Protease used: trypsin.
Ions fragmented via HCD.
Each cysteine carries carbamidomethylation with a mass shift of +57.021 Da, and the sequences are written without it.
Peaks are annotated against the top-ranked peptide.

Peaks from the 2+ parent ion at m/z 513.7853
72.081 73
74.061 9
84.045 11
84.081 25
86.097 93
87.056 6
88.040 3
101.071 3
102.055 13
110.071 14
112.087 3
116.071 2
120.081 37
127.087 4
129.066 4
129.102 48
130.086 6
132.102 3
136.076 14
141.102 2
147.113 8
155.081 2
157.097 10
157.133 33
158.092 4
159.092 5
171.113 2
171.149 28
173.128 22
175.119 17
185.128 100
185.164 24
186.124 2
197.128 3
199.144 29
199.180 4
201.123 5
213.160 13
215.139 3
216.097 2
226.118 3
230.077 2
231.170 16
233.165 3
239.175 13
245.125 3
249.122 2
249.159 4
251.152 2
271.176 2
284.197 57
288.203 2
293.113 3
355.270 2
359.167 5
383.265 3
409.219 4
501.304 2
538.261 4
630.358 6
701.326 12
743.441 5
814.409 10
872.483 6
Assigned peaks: y1 175.119; y3 409.219; y4 538.261; y5 701.326; y6 814.409; b2 213.160; y1-17 158.092; y2-17 245.125; a2 185.164; V immonium 72.081; E-18 immonium 84.045; L/I immonium 86.097; E immonium 102.055; R-17 immonium 112.087; F immonium 120.081; Y immonium 136.076
Possible identities: {"VLIYEFSR": "confident, 99%"}
Calculated mass: 1025.5546 Da
Mass error: +1.4 ppm
Intensity explained: 39%
Bond coverage: 5 of 7
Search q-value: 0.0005
Neutral mass: 1025.556 Da